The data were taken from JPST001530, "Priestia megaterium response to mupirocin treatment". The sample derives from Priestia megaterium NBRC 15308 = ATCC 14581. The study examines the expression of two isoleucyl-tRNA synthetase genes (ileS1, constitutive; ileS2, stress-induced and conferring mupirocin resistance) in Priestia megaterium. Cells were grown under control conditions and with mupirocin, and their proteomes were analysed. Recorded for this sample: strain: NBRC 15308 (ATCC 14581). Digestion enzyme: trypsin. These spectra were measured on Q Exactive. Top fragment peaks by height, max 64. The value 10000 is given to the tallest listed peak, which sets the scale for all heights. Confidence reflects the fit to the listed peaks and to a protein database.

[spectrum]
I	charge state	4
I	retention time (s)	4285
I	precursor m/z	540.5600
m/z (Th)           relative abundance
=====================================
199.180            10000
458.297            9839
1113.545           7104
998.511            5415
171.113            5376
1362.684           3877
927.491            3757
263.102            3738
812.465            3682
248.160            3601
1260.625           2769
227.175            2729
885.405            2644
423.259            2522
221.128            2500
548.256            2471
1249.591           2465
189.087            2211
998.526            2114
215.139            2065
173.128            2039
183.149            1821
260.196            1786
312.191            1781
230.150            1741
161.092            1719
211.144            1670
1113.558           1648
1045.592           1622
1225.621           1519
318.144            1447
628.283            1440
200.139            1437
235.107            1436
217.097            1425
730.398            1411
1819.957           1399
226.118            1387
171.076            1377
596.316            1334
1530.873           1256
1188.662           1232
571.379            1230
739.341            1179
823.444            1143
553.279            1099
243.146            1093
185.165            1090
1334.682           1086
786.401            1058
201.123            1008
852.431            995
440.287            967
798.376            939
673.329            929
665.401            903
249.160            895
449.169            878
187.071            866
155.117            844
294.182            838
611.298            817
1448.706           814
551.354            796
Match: ILLSSDNRPLDINHLPLTK [very likely, 90%]
Modified residues: none
Mass error: -0.1 ppm
Bond coverage: 7 of 18
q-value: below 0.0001
Precursor neutral mass: 2158.211 Da
Identified fragments:
199.18 → a2
227.18 → b2
230.15 → y2-H2O
248.16 → y2
294.18 → PLT-H2O internal
312.19 → PLT internal
440.29 → y4-H2O
458.30 → y4
571.38 → y5
786.40 → b14-NH3++
823.44 → y14++
1530.87 → y13
1819.96 → y16